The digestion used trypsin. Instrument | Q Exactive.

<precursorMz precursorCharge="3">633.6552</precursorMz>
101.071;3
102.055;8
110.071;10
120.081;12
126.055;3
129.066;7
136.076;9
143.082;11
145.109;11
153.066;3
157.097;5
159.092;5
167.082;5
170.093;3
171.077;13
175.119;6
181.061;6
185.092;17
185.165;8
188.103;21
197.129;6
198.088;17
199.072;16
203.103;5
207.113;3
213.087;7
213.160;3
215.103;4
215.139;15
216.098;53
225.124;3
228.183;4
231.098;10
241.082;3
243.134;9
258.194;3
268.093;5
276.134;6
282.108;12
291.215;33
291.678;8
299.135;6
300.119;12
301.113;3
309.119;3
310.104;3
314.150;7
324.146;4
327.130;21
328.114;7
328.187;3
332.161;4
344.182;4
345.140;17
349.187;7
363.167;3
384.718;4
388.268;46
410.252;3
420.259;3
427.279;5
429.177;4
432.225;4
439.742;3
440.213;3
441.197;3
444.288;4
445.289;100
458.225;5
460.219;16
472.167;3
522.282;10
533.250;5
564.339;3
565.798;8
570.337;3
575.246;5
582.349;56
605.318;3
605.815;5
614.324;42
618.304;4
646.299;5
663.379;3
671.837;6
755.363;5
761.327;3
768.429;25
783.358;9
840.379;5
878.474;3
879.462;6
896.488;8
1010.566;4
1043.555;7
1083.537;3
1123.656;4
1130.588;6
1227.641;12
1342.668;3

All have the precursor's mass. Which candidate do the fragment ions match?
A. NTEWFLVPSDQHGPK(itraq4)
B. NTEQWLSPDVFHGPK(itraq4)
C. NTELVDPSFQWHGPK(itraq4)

C, peptide NTELVDPSFQWHGPK(itraq4).

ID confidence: confident
Interpreted peaks: 291.215 -> y_1, 388.268 -> y_2, 445.289 -> y_3, 582.349 -> y_4, 291.678 -> y_4^2, 768.429 -> y_5, 384.718 -> y_5^2, 896.488 -> y_6, 1043.555 -> y_7, 522.282 -> y_7^2, 1130.588 -> y_8, 565.798 -> y_8^2, 1227.641 -> y_9, 614.324 -> y_9^2, 1342.668 -> y_10, 671.837 -> y_10^2, 216.098 -> b_2, 345.140 -> b_3, 458.225 -> b_4, 427.279 -> y_3-H2O, 564.339 -> y_4-H2O, 879.462 -> y_6-NH3, 605.318 -> y_9-H2O^2, 605.815 -> y_9-NH3^2, 198.088 -> b_2-H2O, 199.072 -> b_2-NH3, 327.130 -> b_3-H2O, 328.114 -> b_3-NH3, 440.213 -> b_4-H2O, 441.197 -> b_4-NH3, 188.103 -> a_2, 157.097 -> internal PS-CO, 167.082 -> internal PS-H2O, 185.092 -> internal PS, 185.165 -> internal LV-CO, 203.103 -> internal TE-CO, 213.087 -> internal DP, 213.160 -> internal LV, 215.103 -> internal VD, 215.139 -> internal EL-CO, 225.124 -> internal EL-H2O, 231.098 -> internal TE, 243.134 -> internal EL, 276.134 -> internal FQ, 282.108 -> internal DPS-H2O, 300.119 -> internal DPS, 314.150 -> internal PSF-H2O, 324.146 -> internal WH, 328.187 -> internal LVD, 332.161 -> internal PSF, 344.182 -> internal TEL, 363.167 -> internal SFQ, 460.219 -> internal PSFQ, 646.299 -> internal PSFQW, 783.358 -> internal PSFQWH, 101.071 -> immonium Q, 102.055 -> immonium E, 110.071 -> immonium H, 120.081 -> immonium F, 159.092 -> immonium W, 145.109 -> cleaved tag